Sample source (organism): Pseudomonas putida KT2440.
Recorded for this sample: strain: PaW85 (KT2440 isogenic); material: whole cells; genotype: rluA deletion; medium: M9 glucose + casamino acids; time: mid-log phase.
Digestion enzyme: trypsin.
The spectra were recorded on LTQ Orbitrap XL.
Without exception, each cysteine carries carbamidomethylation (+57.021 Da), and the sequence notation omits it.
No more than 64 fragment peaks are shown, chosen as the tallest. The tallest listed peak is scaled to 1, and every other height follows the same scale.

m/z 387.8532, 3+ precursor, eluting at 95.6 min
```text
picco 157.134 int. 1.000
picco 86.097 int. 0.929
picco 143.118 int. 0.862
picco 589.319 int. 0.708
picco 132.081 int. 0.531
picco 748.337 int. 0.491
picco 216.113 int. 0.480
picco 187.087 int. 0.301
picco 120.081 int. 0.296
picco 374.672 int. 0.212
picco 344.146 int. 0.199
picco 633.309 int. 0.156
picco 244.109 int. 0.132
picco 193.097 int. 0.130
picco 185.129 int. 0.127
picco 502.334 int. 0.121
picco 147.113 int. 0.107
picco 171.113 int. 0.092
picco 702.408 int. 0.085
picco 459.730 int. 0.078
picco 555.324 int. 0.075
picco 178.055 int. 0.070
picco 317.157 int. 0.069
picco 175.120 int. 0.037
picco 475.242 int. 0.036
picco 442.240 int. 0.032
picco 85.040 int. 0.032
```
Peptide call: GWGIDGTHYR
P(correct): 0.99
Elemental formula: C52H72N16O15
Calculated monoisotopic mass: 1160.5363 Da
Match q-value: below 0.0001
Source protein: Glycine-glutamate dipeptide porin (opdP, Q88PG7)
Location: 383-392
Measured neutral mass: 1160.538 Da
Order not fixed by the main ion series: G1-W2, G3-I4, G6-T7, H8-Y9
Interpreted peaks:
86.10	immonium L/I
175.12	y(1)
216.11	a(2)
244.11	b(2)
317.16	y(5)^2
374.67	y(6)^2
459.73	y(8)^2
475.24	y(3)
633.31	y(5)
748.34	y(6)